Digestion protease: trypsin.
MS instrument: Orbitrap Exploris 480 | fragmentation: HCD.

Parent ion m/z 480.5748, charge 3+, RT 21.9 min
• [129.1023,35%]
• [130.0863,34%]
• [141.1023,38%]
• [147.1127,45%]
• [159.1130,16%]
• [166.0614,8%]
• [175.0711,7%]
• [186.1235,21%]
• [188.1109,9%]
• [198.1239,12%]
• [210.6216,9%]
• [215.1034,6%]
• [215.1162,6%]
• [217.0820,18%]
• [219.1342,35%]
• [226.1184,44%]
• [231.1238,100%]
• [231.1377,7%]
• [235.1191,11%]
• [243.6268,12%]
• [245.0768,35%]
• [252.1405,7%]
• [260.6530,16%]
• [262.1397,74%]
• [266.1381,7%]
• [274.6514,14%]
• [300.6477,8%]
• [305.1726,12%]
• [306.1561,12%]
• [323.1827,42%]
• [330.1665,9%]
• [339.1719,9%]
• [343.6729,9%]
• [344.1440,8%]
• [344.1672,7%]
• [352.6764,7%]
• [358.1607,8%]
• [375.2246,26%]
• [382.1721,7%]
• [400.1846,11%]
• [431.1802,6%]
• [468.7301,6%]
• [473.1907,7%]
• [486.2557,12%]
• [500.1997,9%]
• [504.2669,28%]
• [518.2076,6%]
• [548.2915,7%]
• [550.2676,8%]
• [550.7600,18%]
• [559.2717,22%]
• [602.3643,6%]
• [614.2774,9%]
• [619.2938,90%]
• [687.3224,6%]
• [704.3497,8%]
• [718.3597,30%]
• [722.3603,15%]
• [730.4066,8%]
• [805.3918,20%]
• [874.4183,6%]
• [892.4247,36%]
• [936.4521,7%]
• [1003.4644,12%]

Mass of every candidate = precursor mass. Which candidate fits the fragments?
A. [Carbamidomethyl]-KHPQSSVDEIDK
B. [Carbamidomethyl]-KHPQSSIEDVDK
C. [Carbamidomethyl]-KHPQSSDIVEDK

Choice A, [Carbamidomethyl]-KHPQSSVDEIDK. Matched fragment ions of the b and y series: 17 for A, 12 for B and 12 for C.

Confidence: 0.90
Interpreted peaks:
| m/z | ion |
|---|---|
| 129.1023 | y1-H2O+ |
| 130.0863 | y1-NH3+ |
| 147.1127 | y1+ |
| 175.0711 | int(SS) |
| 186.1235 | b1+ |
| 198.1239 | int(PQ-CO) |
| 210.6216 | b3++ |
| 215.1034 | int(VD) |
| 217.0820 | int(DE-CO) |
| 226.1184 | int(PQ) |
| 235.1191 | int(HP) |
| 245.0768 | int(DE) |
| 262.1397 | y2+ |
| 266.1381 | b4-NH3++ |
| 274.6514 | b4++ |
| 305.1726 | b2-H2O+ |
| 306.1561 | b2-NH3+ |
| 323.1827 | b2+ |
| 344.1440 | int(VDE) |
| 352.6764 | b6-H2O++ |
| 358.1607 | int(DEI) |
| 375.2246 | y3+ |
| 400.1846 | int(PQSS) |
| 431.1802 | int(SVDE) |
| 468.7301 | b8++ |
| 473.1907 | int(DEID) |
| 486.2557 | y4-H2O+ |
| 504.2669 | y4+ |
| 548.2915 | b4+ |
| 550.2676 | y10-H2O++ |
| 550.7600 | y10-NH3++ |
| 559.2717 | y10++ |
| 614.2774 | int(PQSSVD) |
| 619.2938 | y5+ |
| 704.3497 | b6-H2O+ |
| 718.3597 | y6+ |
| 722.3603 | b6+ |
| 805.3918 | y7+ |
| 874.4183 | y8-H2O+ |
| 892.4247 | y8+ |
| 936.4521 | b8+ |
| 1003.4644 | y9-NH3+ |